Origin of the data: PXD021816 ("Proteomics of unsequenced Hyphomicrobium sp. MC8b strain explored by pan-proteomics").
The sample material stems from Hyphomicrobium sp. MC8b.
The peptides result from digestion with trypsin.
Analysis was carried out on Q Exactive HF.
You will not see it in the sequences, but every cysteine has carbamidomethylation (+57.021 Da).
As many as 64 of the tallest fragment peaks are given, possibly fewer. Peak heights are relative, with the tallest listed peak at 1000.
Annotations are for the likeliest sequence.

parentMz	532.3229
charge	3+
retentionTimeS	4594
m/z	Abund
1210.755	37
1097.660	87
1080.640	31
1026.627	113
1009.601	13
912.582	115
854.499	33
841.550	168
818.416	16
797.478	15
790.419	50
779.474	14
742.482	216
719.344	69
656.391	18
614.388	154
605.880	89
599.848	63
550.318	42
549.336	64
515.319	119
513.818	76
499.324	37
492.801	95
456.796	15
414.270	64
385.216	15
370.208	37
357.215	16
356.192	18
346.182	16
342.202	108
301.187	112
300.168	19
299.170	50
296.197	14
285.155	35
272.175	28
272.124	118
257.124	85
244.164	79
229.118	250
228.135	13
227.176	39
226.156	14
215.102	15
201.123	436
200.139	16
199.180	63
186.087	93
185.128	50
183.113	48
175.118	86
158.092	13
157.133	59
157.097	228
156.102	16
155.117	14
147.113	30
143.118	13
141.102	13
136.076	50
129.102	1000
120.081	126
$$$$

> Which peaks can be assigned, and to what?
mz,ion
129.102,a2
147.113,y1
157.097,b2
157.133,internal-LA-CO
158.092,internal-AN-CO
183.113,internal-VT-H2O
185.128,internal-LA
186.087,internal-AN
199.180,internal-IL-CO
201.123,internal-VT
215.102,internal-VD
226.156,y2-H2O
227.176,internal-IL
229.118,internal-DI
244.164,y2
257.124,internal-ANA
272.124,b3
285.155,internal-NAV
299.170,internal-LAN
301.187,y3
342.202,internal-DIL
356.192,internal-ANAV
370.208,internal-LANA
414.270,y4
456.796,y9(2+)
513.818,y10(2+)
515.319,y5
549.336,y11(2+)
605.880,y12(2+)
614.388,y6
742.482,y7
841.550,y8
912.582,y9
1009.601,y10-NH3
1026.627,y10
1080.640,b11
1097.660,y11
1210.755,y12

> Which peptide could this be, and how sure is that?
GVDILANAVKVTLGPK
How sure: secure

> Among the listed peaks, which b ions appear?
b2, b3 and b11.

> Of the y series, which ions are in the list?
y1, y2, y3, y4, y5, y6, y7, y8, y9, y10, y11 and y12.

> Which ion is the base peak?
m/z 129.102, ion a2, the first 2 residues (GV), charge 1+, minus CO.